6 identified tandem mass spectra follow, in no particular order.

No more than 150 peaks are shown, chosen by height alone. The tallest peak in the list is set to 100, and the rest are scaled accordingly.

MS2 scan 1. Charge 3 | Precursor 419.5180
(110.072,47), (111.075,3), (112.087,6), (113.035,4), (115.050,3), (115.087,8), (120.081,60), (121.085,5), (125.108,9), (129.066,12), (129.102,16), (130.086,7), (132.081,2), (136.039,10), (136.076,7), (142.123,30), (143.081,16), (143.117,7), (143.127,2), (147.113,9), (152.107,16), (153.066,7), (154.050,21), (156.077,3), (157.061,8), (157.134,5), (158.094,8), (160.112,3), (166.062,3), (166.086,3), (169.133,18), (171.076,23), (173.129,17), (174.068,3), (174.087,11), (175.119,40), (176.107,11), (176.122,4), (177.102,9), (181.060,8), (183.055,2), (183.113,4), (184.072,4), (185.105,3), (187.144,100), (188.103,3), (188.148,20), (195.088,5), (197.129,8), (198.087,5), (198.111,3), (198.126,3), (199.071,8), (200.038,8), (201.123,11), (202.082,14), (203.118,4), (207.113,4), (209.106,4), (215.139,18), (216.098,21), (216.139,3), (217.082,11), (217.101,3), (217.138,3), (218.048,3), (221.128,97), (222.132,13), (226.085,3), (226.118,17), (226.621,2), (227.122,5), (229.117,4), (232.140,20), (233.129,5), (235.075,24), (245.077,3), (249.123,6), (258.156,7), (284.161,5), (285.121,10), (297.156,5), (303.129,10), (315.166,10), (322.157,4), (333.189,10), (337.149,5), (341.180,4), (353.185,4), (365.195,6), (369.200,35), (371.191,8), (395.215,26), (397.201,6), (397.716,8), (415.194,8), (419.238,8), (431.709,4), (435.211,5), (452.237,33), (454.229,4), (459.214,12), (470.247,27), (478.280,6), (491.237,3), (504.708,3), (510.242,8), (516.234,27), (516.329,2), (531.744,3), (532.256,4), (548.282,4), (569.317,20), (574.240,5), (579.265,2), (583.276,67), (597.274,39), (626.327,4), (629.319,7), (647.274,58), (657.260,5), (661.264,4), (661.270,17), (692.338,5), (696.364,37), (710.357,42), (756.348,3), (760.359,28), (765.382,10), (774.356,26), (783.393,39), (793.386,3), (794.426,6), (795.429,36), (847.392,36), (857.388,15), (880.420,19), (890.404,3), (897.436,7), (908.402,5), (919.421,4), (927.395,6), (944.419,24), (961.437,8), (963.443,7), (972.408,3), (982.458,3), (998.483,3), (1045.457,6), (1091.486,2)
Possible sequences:
1) TFSM[Oxidation]LSDHM[Oxidation]R [high]
Annotation: 221.128 = a2, 120.081 = imm F, 110.072 = imm H, 710.357 = y6-CH4SO, 175.119 = y1, 597.274 = y5-CH4SO, 395.215 = y3-CH4SO, 774.356 = y6, 944.419 = y8-CH4SO, 661.270 = y5, 857.388 = y7-CH4SO, 222.132 = a2 isotope, 459.214 = y3, 158.094 = y1-NH3, 510.242 = y4-CH4SO, 153.066 = y2-NH3^2, 258.156 = y2-CH4SO, 249.123 = b2, 112.087 = imm R-NH3, 574.240 = y4, 121.085 = imm F isotope, 322.157 = y2, 176.122 = y1 isotope, 756.348 = y6-H2O, 111.075 = imm H isotope

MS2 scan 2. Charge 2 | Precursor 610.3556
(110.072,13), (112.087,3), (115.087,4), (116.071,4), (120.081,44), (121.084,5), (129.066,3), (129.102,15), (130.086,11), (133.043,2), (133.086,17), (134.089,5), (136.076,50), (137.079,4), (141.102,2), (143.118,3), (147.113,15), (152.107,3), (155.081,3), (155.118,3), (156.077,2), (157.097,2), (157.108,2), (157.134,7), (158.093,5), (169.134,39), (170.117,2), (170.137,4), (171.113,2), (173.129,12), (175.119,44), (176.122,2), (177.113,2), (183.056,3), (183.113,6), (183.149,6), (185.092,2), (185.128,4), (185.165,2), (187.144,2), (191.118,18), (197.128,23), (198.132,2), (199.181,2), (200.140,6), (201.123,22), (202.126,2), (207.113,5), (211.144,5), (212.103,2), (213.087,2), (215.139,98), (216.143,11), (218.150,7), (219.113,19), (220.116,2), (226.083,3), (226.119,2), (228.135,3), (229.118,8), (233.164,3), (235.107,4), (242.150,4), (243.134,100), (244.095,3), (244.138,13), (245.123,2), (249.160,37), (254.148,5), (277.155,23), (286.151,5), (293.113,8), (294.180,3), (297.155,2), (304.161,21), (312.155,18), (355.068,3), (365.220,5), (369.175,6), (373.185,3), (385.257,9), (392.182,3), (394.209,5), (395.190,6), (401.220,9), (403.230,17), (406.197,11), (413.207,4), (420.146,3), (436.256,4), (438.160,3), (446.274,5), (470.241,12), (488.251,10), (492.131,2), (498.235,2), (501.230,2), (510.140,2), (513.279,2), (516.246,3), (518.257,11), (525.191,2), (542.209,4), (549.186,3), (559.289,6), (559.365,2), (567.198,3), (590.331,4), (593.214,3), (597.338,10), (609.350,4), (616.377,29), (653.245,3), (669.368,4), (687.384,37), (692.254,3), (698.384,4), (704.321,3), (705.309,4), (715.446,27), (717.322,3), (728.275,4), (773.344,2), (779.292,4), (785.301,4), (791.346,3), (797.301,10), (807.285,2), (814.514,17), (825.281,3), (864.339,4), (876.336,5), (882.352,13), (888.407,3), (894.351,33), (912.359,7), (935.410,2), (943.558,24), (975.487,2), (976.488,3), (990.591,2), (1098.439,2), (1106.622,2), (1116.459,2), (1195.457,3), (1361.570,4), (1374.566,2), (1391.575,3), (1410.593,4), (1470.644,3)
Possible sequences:
1) LYEVVGLALSR [high]
Annotation: 136.076 = imm Y, 175.119 = y1, 249.160 = a2, 616.377 = y6, 715.446 = y7, 943.558 = y9, 277.155 = b2, 814.514 = y8, 406.197 = b3, 158.093 = y1-NH3, 446.274 = y4, 137.079 = imm Y isotope, 242.150 = int. GLA, 392.182 = int. YEV, 112.087 = imm R-NH3, 245.123 = y2-NH3, 176.122 = y1 isotope, 1106.622 = y10, 157.108 = y1-H2O

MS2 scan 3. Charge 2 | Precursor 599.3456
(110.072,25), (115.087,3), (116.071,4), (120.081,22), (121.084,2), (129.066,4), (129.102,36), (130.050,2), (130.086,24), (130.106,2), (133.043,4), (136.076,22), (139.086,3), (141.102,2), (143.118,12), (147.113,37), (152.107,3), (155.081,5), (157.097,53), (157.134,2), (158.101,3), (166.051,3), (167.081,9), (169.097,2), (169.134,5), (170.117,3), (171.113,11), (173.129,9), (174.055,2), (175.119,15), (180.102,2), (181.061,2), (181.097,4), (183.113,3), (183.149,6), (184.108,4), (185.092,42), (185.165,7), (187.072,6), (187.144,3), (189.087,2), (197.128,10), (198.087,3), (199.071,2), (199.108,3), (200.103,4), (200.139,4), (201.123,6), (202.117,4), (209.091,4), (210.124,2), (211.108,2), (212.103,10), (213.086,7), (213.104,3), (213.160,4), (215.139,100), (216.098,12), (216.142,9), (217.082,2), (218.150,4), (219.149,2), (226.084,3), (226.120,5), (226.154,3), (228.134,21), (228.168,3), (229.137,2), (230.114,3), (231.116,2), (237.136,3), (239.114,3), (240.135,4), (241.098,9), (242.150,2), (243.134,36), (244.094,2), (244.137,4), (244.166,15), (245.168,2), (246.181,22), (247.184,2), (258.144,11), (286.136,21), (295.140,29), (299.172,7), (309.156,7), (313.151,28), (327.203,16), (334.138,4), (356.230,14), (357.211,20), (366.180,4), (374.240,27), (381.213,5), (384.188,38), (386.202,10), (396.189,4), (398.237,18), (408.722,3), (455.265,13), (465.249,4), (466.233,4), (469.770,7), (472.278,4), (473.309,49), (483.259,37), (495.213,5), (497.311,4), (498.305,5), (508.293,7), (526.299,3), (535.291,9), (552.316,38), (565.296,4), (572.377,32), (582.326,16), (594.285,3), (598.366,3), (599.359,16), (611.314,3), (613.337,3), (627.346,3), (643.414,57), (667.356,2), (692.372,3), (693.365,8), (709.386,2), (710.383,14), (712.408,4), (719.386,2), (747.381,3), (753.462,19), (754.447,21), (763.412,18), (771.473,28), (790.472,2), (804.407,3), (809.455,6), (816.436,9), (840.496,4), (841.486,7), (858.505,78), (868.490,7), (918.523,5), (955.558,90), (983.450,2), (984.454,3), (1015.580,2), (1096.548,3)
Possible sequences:
1) LEPSQAVVQVK [high]
Annotation: 215.139 = a2, 955.558 = y9, 858.505 = y8, 643.414 = y6, 157.097 = int. PS-CO, 473.309 = y4, 185.092 = int. PS, 384.188 = int. PSQA, 147.113 = y1, 483.259 = int. PSQAV, 129.102 = y1-H2O, 243.134 = b2, 572.377 = y5, 295.140 = int. PSQ-H2O, 313.151 = int. PSQ, 771.473 = y7, 374.240 = y3, 130.086 = y1-NH3, 246.181 = y2, 754.447 = y7-NH3, 228.134 = int. VQ, 357.211 = y3-NH3, 398.237 = int. QAVV, 327.203 = int. VVQ, 582.326 = int. PSQAVV, 356.230 = y3-H2O, 143.118 = int. AV-CO, 216.098 = int. SQ, 171.113 = int. AV, 386.202 = int. SQAV, 167.081 = int. PS-H2O, 216.142 = a2 isotope, 299.172 = int. QAV, 469.770 = y9-NH3^2, 841.486 = y8-NH3, 840.496 = y8-H2O, 200.103 = int. QA, 200.139 = int. VQ-CO, 244.137 = b2 isotope, 228.168 = y2-H2O, 198.087 = int. SQ-H2O, 158.101 = int. PS-CO isotope, 247.184 = y2 isotope, 229.137 = int. VQ isotope, 130.106 = y1-H2O isotope

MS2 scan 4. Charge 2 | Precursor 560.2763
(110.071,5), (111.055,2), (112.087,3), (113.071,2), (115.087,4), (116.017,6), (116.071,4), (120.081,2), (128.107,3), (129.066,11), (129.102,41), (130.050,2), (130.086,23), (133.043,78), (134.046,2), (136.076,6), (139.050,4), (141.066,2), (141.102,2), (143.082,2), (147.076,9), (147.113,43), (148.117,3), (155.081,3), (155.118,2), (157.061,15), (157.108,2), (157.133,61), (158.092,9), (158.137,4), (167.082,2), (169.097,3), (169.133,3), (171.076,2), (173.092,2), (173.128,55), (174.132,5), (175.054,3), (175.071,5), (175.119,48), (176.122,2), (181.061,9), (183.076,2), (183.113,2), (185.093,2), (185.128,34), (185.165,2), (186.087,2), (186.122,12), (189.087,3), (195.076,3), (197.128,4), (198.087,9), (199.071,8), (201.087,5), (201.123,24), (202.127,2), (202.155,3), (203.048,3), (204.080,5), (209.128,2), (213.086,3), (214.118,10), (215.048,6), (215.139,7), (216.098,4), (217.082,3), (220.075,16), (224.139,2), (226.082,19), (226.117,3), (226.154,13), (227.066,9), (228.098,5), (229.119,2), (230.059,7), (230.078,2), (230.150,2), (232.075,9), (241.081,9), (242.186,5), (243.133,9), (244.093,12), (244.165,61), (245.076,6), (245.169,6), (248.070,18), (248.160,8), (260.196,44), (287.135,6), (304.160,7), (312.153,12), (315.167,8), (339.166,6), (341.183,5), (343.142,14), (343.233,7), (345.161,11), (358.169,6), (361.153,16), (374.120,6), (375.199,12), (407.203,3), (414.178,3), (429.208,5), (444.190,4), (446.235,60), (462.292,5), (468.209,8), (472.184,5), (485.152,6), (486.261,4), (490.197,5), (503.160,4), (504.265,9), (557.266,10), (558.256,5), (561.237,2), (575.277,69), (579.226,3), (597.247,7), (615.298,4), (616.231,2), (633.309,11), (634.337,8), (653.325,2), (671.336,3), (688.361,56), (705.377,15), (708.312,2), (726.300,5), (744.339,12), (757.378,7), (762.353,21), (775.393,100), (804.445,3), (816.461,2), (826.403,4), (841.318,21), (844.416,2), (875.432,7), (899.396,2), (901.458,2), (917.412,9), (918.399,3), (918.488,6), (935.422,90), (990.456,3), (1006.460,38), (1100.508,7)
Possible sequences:
1) LAC[Carbamidomethyl]SLEAAER [high]
Annotation: 775.393 = y7, 935.422 = y8, 133.043 = imm C(cam), 575.277 = y5, 157.133 = a2, 446.235 = y4, 688.361 = y6, 173.128 = int. SL-CO, 175.119 = y1, 1006.460 = y9, 185.128 = b2, 201.123 = int. SL, 248.070 = int. C[Carbamidomethyl]S, 361.153 = int. C[Carbamidomethyl]SL, 220.075 = int. C[Carbamidomethyl]S-CO, 343.142 = int. C[Carbamidomethyl]SL-H2O, 375.199 = y3, 345.161 = b3, 557.266 = y5-H2O, 232.075 = int. AC[Carbamidomethyl], 158.092 = y1-NH3, 917.412 = y8-H2O, 243.133 = int. LE, 230.059 = int. C[Carbamidomethyl]S-H2O, 757.378 = y7-H2O, 215.139 = int. LE-CO, 304.160 = y2, 358.169 = y3-NH3, 287.135 = y2-NH3, 201.087 = int. EA, 558.256 = y5-NH3, 429.208 = y4-NH3, 174.132 = int. SL-CO isotope, 204.080 = int. AC[Carbamidomethyl]-CO, 490.197 = int. C[Carbamidomethyl]SLE, 115.087 = int. AA-CO, 158.137 = a2 isotope, 414.178 = b4-H2O, 918.399 = y8-NH3, 671.336 = y6-NH3, 112.087 = imm R-NH3, 176.122 = y1 isotope, 183.113 = int. SL-H2O, 134.046 = imm C(cam) isotope, 157.108 = y1-H2O, 173.092 = int. EA-CO, 143.082 = int. AA, 202.127 = int. SL isotope, 183.076 = int. EA-H2O

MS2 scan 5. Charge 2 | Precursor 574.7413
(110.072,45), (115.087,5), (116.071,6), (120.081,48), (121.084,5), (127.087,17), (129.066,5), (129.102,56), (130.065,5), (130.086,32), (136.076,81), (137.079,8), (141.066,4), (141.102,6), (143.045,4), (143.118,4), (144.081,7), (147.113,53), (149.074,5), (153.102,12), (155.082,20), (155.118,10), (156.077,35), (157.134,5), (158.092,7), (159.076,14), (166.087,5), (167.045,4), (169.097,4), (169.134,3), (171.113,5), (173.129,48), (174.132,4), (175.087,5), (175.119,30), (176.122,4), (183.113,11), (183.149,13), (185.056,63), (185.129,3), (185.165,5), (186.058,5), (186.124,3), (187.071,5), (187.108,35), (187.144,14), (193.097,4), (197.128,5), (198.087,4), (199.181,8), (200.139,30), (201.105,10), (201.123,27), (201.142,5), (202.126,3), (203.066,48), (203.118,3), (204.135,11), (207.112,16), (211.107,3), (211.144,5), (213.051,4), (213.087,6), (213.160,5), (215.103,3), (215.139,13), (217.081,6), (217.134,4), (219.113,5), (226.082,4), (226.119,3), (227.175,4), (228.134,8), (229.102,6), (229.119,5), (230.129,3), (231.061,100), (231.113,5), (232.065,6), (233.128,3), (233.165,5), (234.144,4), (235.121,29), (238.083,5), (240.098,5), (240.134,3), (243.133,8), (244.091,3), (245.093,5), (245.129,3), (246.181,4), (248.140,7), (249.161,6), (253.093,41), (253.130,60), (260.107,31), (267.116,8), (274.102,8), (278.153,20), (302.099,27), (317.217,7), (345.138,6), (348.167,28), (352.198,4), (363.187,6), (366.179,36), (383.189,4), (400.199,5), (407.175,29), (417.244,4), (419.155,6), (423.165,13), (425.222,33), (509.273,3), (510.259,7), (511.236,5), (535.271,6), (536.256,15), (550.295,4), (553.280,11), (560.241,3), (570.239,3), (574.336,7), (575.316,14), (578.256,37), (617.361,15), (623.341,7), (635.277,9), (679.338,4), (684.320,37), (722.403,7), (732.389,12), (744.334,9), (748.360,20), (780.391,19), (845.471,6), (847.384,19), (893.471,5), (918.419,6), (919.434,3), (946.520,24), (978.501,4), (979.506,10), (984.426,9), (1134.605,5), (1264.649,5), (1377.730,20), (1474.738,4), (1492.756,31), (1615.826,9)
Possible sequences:
1) DDAYMQFMK [high]
Annotation: 231.061 = b2, 136.076 = imm Y, 129.102 = y1-H2O, 147.113 = y1, 203.066 = a2, 120.081 = imm F, 684.320 = y5, 425.222 = y3, 130.086 = y1-NH3, 407.175 = int. MQF, 302.099 = b3, 278.153 = y2, 847.384 = y6, 536.256 = y4-NH3, 553.280 = y4, 274.102 = a3, 137.079 = imm Y isotope, 232.065 = b2 isotope, 918.419 = y7, 535.271 = y4-H2O, 121.084 = imm F isotope, 213.051 = b2-H2O, 570.239 = int. YMQF

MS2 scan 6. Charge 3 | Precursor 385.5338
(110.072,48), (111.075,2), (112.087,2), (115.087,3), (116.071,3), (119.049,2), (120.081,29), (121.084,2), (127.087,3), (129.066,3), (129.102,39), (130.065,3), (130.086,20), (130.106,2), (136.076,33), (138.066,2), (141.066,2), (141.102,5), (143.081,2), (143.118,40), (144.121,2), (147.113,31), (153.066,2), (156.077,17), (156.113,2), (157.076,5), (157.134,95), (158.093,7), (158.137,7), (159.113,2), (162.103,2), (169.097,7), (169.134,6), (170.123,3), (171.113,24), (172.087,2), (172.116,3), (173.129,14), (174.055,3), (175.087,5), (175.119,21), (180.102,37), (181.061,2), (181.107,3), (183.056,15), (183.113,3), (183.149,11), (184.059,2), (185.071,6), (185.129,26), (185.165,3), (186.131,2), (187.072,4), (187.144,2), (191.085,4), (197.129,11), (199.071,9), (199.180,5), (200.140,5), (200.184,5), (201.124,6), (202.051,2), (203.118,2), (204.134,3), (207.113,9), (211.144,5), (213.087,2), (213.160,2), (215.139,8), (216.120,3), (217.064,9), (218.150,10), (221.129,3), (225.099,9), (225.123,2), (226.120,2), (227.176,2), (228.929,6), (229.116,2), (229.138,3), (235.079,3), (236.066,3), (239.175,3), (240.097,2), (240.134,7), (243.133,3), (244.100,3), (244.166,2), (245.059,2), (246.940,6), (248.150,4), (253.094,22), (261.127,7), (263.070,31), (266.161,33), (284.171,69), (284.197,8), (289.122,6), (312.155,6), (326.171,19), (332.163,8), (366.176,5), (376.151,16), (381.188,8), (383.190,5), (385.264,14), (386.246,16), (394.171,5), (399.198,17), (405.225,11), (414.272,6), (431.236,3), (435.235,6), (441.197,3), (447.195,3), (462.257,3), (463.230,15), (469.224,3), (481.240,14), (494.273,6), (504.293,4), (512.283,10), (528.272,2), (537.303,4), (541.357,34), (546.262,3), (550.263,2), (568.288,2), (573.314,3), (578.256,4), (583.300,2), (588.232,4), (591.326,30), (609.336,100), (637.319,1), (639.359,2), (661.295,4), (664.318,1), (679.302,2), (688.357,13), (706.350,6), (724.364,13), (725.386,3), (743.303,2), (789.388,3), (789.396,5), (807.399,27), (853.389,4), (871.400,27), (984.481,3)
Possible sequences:
1) VAIM[Oxidation]DPLDHK [high]
Annotation: 609.336 = y5, 284.171 = y2, 110.072 = imm H, 143.118 = a2, 129.102 = y1-H2O, 266.161 = y2-H2O, 147.113 = y1, 591.326 = y5-H2O, 871.400 = y7, 807.399 = y7-CH4SO, 171.113 = b2, 130.086 = y1-NH3, 326.171 = int. DPL, 399.198 = y3, 376.151 = int. IM[Oxidation]D, 463.230 = int. PLDH, 724.364 = y6, 512.283 = y4, 332.163 = int. AIM[Oxidation], 381.188 = y3-H2O, 284.197 = b3, 706.350 = y6-H2O, 494.273 = y4-H2O, 366.176 = int. LDH, 853.389 = y7-H2O, 984.481 = y8, 441.197 = int. DPLD, 431.236 = b4, 447.195 = int. AIM[Oxidation]D, 546.262 = b5, 172.116 = b2 isotope, 130.106 = y1-H2O isotope, 144.121 = a2 isotope, 111.075 = imm H isotope

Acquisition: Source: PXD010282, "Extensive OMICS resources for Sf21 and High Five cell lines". Species in the dataset: Spodoptera frugiperda and Trichoplusia ni. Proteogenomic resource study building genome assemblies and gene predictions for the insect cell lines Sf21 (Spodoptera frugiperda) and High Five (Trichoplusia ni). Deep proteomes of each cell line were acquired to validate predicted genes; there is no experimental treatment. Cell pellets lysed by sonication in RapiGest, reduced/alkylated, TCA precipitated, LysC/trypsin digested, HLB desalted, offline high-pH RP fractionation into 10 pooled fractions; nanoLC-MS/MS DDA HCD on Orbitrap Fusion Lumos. Proteins were proteolysed with trypsin. The peak lists were processed by MaxQuant, which moves fragments of known charge to their 1+ m/z.